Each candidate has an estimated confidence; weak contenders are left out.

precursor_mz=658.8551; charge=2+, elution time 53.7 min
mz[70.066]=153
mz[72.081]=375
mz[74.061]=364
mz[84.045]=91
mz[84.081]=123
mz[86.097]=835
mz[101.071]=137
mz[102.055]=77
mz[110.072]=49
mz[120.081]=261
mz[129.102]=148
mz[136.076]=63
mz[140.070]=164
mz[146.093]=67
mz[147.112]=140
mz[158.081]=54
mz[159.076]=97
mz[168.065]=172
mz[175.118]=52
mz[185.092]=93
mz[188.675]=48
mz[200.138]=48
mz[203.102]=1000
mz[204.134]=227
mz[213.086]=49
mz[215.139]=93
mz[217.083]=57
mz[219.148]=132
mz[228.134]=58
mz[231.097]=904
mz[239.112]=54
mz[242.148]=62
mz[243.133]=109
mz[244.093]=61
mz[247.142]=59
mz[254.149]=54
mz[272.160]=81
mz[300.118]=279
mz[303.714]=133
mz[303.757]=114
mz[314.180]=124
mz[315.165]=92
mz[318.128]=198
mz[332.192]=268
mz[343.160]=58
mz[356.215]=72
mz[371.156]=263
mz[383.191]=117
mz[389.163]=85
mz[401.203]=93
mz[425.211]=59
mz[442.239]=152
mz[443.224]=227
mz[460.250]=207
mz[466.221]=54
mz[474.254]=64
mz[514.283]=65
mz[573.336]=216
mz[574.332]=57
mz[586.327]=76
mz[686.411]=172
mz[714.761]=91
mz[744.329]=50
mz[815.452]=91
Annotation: 147.112 -> y1 | 204.134 -> y2 | 332.192 -> y3 | 460.250 -> y4 | 573.336 -> y5 | 686.411 -> y6 | 815.452 -> y7 | 231.097 -> b2 | 318.128 -> b3 | 389.163 -> b4 | 129.102 -> y1-H2O | 314.180 -> y3-H2O | 315.165 -> y3-NH3 | 442.239 -> y4-H2O | 443.224 -> y4-NH3 | 213.086 -> b2-H2O | 300.118 -> b3-H2O | 371.156 -> b4-H2O | 74.061 -> a1 | 203.102 -> a2 | 159.076 -> int SA | 215.139 -> int LE-CO | 217.083 -> int ES | 242.148 -> int IQ | 243.133 -> int LE | 254.149 -> int SAL-H2O | 272.160 -> int SAL | 356.215 -> int LEL | 401.203 -> int ESAL | 84.045 -> E-H2O immonium | 84.081 -> K-NH3 immonium | 86.097 -> L/I immonium | 101.071 -> Q immonium | 102.055 -> E immonium
Ranking:
  TESALELIQQGK 0.99
Modifications: none | Molecular formula: C56H97N15O21 | Precursor mass error: -2.0 ppm | Intensity explained: 71% | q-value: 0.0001 | From protein: HPr kinase/phosphorylase (hprK, A0A3F3H8E9) | Organism: Fructobacillus tropaeoli | Observed mass: 1315.696 Da

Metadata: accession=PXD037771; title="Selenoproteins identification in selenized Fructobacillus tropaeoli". Biological source: Fructobacillus tropaeoli. The study examines how the lactic acid bacterium Fructobacillus tropaeoli CRL 2034 makes selenoproteins. Cells were grown with 0 or 5 ppm selenium, and their cell-free extracts were separated by size-exclusion chromatography with selenium detection by ICP-MS. The main selenium peak was then digested and analysed by shotgun proteomics. The proteins underwent trypsin digestion. MS/MS on Q Exactive HF, fragmentation by HCD.